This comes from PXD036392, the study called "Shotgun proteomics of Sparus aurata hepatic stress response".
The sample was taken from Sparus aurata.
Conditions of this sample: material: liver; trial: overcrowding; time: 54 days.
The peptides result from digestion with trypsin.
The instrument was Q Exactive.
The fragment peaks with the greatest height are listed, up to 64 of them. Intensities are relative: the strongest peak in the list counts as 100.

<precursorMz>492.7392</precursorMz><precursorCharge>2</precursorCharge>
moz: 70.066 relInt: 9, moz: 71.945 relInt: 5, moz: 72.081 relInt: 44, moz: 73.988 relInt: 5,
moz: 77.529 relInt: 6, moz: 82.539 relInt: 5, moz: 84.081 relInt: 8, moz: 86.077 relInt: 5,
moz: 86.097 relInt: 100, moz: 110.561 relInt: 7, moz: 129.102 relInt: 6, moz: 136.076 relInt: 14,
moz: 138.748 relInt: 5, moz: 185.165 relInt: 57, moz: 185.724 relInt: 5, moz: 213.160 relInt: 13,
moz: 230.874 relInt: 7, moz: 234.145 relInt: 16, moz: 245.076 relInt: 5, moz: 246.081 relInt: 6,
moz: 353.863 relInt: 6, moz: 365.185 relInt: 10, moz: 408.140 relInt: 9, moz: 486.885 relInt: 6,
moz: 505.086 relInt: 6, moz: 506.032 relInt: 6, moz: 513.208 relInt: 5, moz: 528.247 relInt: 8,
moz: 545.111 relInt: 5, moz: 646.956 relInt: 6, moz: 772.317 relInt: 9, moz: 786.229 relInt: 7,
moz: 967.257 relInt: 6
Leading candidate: LVEDYMSK
Confidence in the match: 0.99
PTMs: none
Molecular formula: C43H69N9O15S
Calculated mass: 983.4634 Da
Precursor error: +0.5 ppm
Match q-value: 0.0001
Peak labels:
86.097 → imm L/I
185.165 → a2
72.081 → imm V
234.145 → y2
136.076 → imm Y
213.160 → b2
365.185 → y3
772.317 → y6
408.140 → EDY internal
528.247 → y4
84.081 → imm K-NH3
129.102 → y1-H2O
245.076 → ED internal